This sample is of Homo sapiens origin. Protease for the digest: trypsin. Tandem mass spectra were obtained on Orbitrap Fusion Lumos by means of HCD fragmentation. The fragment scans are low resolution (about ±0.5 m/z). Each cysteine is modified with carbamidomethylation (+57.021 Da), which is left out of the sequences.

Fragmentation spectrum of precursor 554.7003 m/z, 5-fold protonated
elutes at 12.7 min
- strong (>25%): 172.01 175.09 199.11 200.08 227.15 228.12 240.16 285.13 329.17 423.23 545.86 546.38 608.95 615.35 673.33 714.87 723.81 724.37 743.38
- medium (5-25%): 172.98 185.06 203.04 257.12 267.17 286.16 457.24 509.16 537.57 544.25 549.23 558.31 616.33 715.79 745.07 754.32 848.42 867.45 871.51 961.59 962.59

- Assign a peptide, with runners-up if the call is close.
  IINGIVQKQDTITEESEKQGTKPGR
Confidence: very high, 99%

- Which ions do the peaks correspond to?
  199.11 -> a2, 723.81 -> y13(2+), 329.17 -> y3, 615.35 -> y6, 743.38 -> y7, 673.33 -> y12(2+), 175.09 -> y1, 608.95 -> y11(2+), 227.15 -> b2, 871.51 -> y8, 544.25 -> y10(2+), 616.33 -> y6 13C, 457.24 -> y4, 558.31 -> y5, 848.42 -> b8-H2O or y23(3+)

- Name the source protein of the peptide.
  Pre-mRNA cleavage complex 2 protein Pcf11 (PCF11, O94913), residues 449 to 473.

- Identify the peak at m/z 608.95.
  Assignment for m/z 608.95: y11(2+), i.e. the last 11 residues (ESEKQGTKPGR), charge 2+.